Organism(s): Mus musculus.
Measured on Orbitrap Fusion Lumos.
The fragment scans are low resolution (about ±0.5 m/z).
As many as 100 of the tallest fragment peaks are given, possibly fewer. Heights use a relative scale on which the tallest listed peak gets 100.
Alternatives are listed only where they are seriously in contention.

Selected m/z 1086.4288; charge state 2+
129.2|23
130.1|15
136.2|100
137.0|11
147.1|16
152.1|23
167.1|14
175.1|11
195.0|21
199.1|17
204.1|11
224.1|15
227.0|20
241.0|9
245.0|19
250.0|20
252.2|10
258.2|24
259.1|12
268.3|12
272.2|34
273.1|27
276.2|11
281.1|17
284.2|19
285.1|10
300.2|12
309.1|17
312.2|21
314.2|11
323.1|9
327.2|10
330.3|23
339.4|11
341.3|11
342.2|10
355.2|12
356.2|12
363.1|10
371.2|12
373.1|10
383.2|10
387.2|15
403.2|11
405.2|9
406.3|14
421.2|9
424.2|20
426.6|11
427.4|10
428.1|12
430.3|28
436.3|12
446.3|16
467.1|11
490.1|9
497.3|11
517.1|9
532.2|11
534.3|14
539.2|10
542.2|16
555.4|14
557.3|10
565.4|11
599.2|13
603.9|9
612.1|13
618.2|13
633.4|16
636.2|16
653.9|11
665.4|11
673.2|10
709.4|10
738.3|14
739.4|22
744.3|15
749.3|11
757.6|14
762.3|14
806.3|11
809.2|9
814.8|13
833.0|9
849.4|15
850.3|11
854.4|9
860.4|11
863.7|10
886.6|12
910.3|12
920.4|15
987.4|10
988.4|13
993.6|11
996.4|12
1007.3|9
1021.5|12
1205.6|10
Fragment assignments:
147.1: y1 +K
276.2: y2 +E
405.2: y3 +E
534.3: y4 +E
633.4: y5 +V
762.3: y6 +E
849.4: y7 +S
920.4: y8 +A
1021.5: y9 +T
1205.6: y11 +PS
245.0: b2 +DE
446.3: b5 +GGS
129.2: y1-18
227.0: b2-18
284.2: b3-18
341.3: b4-18
428.1: b5-18
Putative peptide: DEGGSPEGAS(ph)PSTASEVEEEK
Conf.: strong
Competing matches: DEGGS(ph)PEGASPSTASEVEEEK [very weak]
Localization is not certain.
Elemental formula: C83H131N22O44P; Calculated monoisotopic mass: 2170.8427 Da; Error: +0.2 ppm; Bonds covered: 12 of 20; Species: Mus musculus